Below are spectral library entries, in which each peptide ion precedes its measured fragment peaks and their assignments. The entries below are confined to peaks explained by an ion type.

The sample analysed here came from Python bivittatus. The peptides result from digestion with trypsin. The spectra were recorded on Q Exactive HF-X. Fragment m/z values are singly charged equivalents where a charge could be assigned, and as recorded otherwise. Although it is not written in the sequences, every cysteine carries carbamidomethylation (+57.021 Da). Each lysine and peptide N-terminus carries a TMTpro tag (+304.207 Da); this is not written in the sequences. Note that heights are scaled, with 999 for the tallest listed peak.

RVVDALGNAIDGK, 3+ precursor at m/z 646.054
172.072 [39] "int. GN" / 243.109 [45] "int. GNA" / 305.214 [128] "cleaved tag" / 451.320 [233] "y1" / 508.341 [531] "y2" /
623.369 [669] "y3" / 736.453 [194] "y4" / 757.454 [58] "b4-NH3" / 774.479 [584] "b4" / 807.490 [49] "y5" /
828.490 [99] "b5-NH3" / 845.518 [162] "b5" / 930.605 [128] "a6" / 958.600 [130] "b6" / 978.553 [52] "y7" /
1015.623 [219] "b7" / 1101.669 [164] "a8" / 1112.639 [52] "b8-NH3" / 1129.665 [999] "b8" / 1162.675 [43] "y9" /
1172.707 [410] "a9" / 1183.676 [50] "b9-NH3" / 1200.702 [650] "b9" / 1285.789 [78] "a10" / 1313.786 [111] "b10" /
1411.786 [38] "b11-NH3" / 1428.813 [257] "b11" / 1936.146 [352] "p"
P(correct): 0.99

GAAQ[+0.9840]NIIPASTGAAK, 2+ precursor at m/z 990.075
305.214 [75] "cleaved tag" / 362.235 [65] "b1" / 405.278 [26] "a2" / 433.273 [98] "b2" / 451.319 [260] "y1" /
476.315 [18] "a3" / 504.310 [105] "b3" / 522.357 [150] "y2" / 593.394 [50] "y3" / 605.357 [20] "a4" /
633.352 [139] "b4" / 650.415 [116] "y4" / 719.400 [22] "a5" / 747.395 [349] "b5" / 751.463 [80] "y5" /
832.485 [126] "a6" / 838.495 [123] "y6" / 860.479 [614] "b6" / 909.533 [41] "y7" / 945.569 [51] "a7" /
956.537 [34] "b7-NH3" / 973.563 [631] "b7" / 1006.584 [999] "y8" / 1119.668 [166] "y9" / 1141.654 [34] "b9" /
1232.751 [31] "y10" / 1346.795 [36] "y11" / 1457.797 [24] "b13" / 1475.839 [19] "y12" / 1528.828 [26] "b14" /
1979.141 [649] "p"
P(correct): 0.99

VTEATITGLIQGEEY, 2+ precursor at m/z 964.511
136.076 [93] "imm(Y)" / 159.077 [78] "int. TG" / 182.081 [104] "y1" / 186.087 [109] "int. QG" / 187.071 [165] "int. GE" /
241.082 [119] "int. EE-H2O" / 242.150 [156] "int. IQ" / 259.093 [72] "int. EE" / 272.160 [105] "int. ITG" / 293.113 [244] "y2-H2O" /
297.120 [83] "int. QGE-H2O" / 298.103 [143] "int. GEE-H2O" / 305.214 [176] "cleaved tag" / 315.130 [154] "int. QGE" / 316.114 [86] "int. GEE" /
376.288 [75] "a1" / 404.283 [275] "b1" / 444.173 [97] "int. QGEE" / 505.330 [93] "b2" / 607.236 [132] "y5-H2O" /
634.374 [193] "b3" / 705.410 [369] "b4" / 788.447 [546] "b5-H2O" / 806.458 [999] "b5" / 901.531 [564] "b6-H2O" /
919.542 [318] "b6" / 1002.579 [495] "b7-H2O" / 1020.590 [189] "b7" / 1059.601 [797] "b8-H2O" / 1077.612 [481] "b8" /
1162.699 [104] "a9" / 1190.697 [447] "b9" / 1303.779 [155] "b10"
P(correct): 0.99